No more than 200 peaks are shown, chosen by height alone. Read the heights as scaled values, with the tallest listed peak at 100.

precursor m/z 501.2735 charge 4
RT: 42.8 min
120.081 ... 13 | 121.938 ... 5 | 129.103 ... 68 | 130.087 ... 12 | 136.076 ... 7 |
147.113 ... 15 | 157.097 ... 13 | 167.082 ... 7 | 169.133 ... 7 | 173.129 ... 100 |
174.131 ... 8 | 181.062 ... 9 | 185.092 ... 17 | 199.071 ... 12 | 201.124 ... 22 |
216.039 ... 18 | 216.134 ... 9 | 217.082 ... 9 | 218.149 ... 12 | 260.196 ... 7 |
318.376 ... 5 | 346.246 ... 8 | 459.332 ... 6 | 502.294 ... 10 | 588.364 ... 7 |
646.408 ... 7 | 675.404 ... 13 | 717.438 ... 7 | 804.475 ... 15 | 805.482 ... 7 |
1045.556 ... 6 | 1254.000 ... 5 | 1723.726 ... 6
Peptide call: SLEDPSLSKEQLSEIKAK
Confidence: good, 90%
Alternative assignments: none found
Precursor error: +0.9 ppm
Share of listed intensity explained: 71%
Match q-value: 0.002
Observed mass: 2001.065 Da
Stretches of unproven order: S1-L2, E3-L12
Peaks accounted for: y1-H2O (129.103), y1-NH3 (130.087), y1 (147.113), int PS-CO (157.097), int PS-H2O (167.082), a2 (173.129), a2+i (174.131), int PS (185.092), int SE-H2O (199.071), b2 (201.124), int SK (216.134), int SE (217.082), y2 (218.149), y3 (346.246), y4 (459.332), y5 (588.364), y6 (675.404)

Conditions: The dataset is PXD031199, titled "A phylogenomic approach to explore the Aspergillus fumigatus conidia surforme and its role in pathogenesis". Recorded for this sample: material: conidial surface peptides (trypsin shaving); medium: potato dextrose agar. The peptides come from proteins digested with trypsin. MS used: Q Exactive HF.